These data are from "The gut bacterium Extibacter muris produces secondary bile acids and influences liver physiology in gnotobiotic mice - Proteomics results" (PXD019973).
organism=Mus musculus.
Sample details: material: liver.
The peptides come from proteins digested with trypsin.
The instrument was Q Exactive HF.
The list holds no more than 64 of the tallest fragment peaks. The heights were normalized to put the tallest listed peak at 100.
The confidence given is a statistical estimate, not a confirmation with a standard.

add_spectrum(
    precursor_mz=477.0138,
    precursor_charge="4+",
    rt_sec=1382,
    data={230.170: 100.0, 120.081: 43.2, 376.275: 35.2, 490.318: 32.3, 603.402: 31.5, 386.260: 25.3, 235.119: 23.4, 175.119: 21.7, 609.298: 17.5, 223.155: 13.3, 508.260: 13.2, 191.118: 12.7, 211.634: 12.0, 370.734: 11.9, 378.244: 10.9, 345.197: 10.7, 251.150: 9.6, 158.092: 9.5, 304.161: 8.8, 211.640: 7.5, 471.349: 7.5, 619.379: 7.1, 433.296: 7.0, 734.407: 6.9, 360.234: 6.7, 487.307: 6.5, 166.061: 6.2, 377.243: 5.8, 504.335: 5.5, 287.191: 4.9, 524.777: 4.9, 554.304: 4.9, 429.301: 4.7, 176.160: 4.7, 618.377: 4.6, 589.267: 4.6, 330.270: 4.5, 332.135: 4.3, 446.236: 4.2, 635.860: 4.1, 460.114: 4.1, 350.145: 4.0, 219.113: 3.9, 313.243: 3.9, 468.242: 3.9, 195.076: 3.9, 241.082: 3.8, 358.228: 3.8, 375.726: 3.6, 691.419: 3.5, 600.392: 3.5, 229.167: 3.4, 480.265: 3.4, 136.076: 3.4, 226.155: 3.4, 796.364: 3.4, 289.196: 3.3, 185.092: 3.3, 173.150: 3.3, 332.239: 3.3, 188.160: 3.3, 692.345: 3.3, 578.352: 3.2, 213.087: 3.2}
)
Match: LK(+229.16)EEQK(+229.16)EEEER (70%) / another sequence or form (30%)
Observed mass: 1904.026 Da
Fragment annotation:
158.09  y1-NH3
175.12  y1
230.17  cleaved tag
304.16  y2
471.35  b2
524.78  y6++
600.39  b3